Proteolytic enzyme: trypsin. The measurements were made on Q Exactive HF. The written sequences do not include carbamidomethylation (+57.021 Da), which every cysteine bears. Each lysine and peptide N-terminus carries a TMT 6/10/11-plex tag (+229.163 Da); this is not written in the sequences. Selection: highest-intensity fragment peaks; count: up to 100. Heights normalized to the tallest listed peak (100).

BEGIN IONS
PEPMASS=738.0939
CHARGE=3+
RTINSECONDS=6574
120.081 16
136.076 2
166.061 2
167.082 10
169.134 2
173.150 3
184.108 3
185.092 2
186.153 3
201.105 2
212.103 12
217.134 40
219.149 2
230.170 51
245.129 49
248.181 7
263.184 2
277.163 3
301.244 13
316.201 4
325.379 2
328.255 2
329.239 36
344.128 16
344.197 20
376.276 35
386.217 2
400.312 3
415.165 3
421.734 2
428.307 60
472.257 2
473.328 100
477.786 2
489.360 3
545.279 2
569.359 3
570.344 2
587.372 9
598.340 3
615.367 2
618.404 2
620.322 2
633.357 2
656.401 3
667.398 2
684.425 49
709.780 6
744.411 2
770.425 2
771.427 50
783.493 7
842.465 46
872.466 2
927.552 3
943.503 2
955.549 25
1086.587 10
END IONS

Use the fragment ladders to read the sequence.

The precursor, m/z 738.0939 with charge state 3+, has neutral mass 2211.260 Da.

Starting from water plus a proton (19.018), the y series reads from the C-terminus:
y1 376.276: +357.258 = K(+229.16)
y2 473.328: +97.052 = P
y3 587.372: +114.044 = N
y4 684.425: +97.053 = P
y5 783.493: +99.068 = V
MH+ - last y ion: 1428.77 = a gap of unknown composition

The b series is read from the N-terminus and starts from a proton (1.007):
b1 329.239: +328.232 = V with the terminal +229.16
b2 428.307: +99.068 = V
b4 656.401: +228.094 = a gap that could be D + L/I, or E + V, or M + P, or N + N
b5 771.427: +115.026 = D
b6 842.465: +71.038 = A
b7 955.549: +113.084 = L/I
b8 1086.587: +131.038 = M

Joining the ladders at b 1086.587 and y 783.493: 343.19 = a gap of unknown composition

Sequence with mass gaps: VV{228.094}DALM{343.19}VPNPK. Leu and Ile weigh the same, so both are written L.

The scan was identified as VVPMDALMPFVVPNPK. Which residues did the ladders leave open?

228.094: PM, 228.093 by calculation
343.19: PFV, 343.190 by calculation
Its calculated mass is 2211.257 Da, and the precursor gives 2211.260.

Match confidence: 0.99
Assignments: [(376.276, "y1"), (473.328, "y2"), (587.372, "y3"), (684.425, "y4"), (783.493, "y5"), (329.239, "b1"), (428.307, "b2"), (656.401, "b4"), (771.427, "b5"), (842.465, "b6"), (955.549, "b7"), (1086.587, "b8"), (569.359, "y3-H2O"), (570.344, "y3-NH3"), (667.398, "y4-NH3"), (770.425, "y12-NH3²⁺"), (301.244, "a1"), (400.312, "a2"), (927.552, "a7"), (184.108, "internal PN-CO"), (212.103, "internal PN"), (217.134, "internal PF-CO"), (245.129, "internal PF"), (344.128, "internal PMD"), (344.197, "internal PFV"), (415.165, "internal PMDA"), (120.081, "imm F"), (230.170, "cleaved tag")]